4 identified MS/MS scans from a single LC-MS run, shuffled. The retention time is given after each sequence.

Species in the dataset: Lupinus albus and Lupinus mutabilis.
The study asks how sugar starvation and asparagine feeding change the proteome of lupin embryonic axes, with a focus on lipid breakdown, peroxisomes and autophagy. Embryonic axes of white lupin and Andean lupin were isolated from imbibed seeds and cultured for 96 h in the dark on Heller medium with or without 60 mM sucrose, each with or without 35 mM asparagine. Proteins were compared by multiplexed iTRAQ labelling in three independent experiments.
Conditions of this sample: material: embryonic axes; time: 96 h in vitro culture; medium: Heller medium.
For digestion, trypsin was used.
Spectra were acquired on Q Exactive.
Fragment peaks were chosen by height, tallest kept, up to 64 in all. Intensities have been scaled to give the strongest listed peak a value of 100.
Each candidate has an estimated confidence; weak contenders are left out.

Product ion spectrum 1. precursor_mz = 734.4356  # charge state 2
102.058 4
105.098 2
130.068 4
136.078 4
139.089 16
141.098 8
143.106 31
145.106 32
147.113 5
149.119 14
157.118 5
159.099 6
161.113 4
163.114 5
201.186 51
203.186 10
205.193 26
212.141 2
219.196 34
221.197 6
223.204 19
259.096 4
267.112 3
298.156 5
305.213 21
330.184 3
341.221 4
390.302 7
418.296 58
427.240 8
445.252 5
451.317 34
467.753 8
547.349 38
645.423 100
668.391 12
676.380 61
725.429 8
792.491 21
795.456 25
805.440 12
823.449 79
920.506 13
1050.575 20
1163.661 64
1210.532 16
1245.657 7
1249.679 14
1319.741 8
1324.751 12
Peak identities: [(305.21, "intact tag"), (390.30, "a(1)"), (418.30, "b(1)"), (451.32, "y(1)"), (645.42, "y(3)"), (676.38, "b(3)"), (725.43, "parent-H2O²⁺"), (792.49, "y(4)"), (795.46, "a(4)"), (805.44, "b(4)-H2O"), (823.45, "b(4)"), (920.51, "b(5)"), (1050.58, "y(6)")]
Top hit: (itraq8)-LQ(deam)EFPPK(itraq8), 0.98
Retention time: 70.2 min

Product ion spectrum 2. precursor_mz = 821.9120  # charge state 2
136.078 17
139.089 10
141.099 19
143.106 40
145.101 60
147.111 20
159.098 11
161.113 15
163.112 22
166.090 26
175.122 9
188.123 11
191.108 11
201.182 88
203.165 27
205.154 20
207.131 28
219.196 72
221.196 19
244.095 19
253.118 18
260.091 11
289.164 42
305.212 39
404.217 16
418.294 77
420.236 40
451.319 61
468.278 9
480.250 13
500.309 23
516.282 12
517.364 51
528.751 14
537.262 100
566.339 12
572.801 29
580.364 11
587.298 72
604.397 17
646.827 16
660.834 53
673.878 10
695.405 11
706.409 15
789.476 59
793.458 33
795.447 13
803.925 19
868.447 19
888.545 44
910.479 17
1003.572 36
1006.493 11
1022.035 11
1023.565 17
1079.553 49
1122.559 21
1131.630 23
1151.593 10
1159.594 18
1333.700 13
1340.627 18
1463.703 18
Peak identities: [(253.12, "y(2)"), (305.21, "intact tag"), (418.29, "b(1)"), (517.36, "b(2)"), (604.40, "b(3)"), (789.48, "b(5)"), (888.55, "b(6)"), (1003.57, "b(7)"), (1131.63, "b(8)"), (1333.70, "b(10)")]
Top hit: (itraq8)-IVSGQVDQSDGSF, 0.99
Retention time: 82.1 min

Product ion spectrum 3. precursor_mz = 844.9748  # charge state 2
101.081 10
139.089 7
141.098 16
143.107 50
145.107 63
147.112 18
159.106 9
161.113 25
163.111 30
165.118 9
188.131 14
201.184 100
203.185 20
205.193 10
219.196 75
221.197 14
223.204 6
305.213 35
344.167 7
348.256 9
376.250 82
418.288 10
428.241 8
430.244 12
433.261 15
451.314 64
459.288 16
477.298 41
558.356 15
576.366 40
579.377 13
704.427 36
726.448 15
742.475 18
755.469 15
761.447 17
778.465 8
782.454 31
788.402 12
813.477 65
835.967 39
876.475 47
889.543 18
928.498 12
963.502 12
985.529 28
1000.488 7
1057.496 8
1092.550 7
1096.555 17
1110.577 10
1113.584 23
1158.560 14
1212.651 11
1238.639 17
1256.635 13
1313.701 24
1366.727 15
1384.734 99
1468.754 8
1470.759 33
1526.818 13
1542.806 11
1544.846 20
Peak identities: [(305.21, "intact tag"), (348.26, "a(1)"), (376.25, "b(1)"), (451.31, "y(1)"), (459.29, "b(2)-H2O"), (477.30, "b(2)"), (558.36, "b(3)-H2O"), (576.37, "b(3)"), (579.38, "y(2)"), (704.43, "b(4)"), (726.45, "y(3)"), (761.45, "b(5)"), (813.48, "y(4)"), (835.97, "parent-H2O²⁺"), (876.48, "b(6)"), (928.50, "y(5)"), (963.50, "b(7)"), (985.53, "y(6)"), (1096.56, "y(7)-NH3"), (1110.58, "b(8)"), (1113.58, "y(7)"), (1212.65, "y(8)"), (1238.64, "b(9)"), (1313.70, "y(9)")]
Top hit: (itraq8)-ATVQGN(deam)SFQK(itraq8), 0.99
Retention time: 37.6 min

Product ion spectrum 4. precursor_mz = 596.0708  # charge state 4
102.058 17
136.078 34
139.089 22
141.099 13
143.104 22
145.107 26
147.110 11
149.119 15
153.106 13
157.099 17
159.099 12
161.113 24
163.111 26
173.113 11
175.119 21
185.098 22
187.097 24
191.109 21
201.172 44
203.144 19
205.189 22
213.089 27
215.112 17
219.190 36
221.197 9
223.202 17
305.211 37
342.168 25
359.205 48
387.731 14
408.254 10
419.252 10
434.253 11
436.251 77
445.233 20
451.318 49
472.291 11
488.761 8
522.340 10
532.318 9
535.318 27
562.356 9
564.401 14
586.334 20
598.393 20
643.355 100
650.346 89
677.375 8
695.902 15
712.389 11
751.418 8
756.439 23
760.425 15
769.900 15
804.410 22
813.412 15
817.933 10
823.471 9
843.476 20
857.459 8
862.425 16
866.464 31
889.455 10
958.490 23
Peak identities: [(175.12, "y(1)"), (213.09, "internal-DP"), (305.21, "intact tag"), (359.21, "y(3)"), (408.25, "a(1)"), (436.25, "b(1)"), (472.29, "y(4)"), (535.32, "b(2)"), (586.33, "y(5)"), (643.36, "y(6)"), (650.35, "b(3)"), (677.38, "internal-DEK(itraq8)"), (695.90, "y(10)²⁺"), (712.39, "b(7)²⁺"), (751.42, "y(11)-H2O²⁺"), (756.44, "y(7)"), (760.43, "y(11)²⁺"), (769.90, "b(8)²⁺"), (804.41, "b(9)-H2O²⁺"), (813.41, "b(9)²⁺"), (817.93, "y(12)²⁺"), (843.48, "y(8)"), (857.46, "y(13)-H2O²⁺"), (862.43, "b(5)"), (866.46, "y(13)²⁺"), (889.46, "b(11)-H2O²⁺"), (958.49, "y(9)")]
Top hit: (itraq8)-MVDPDEK(itraq8)DSIGNLPSR, 0.99
Retention time: 67.8 min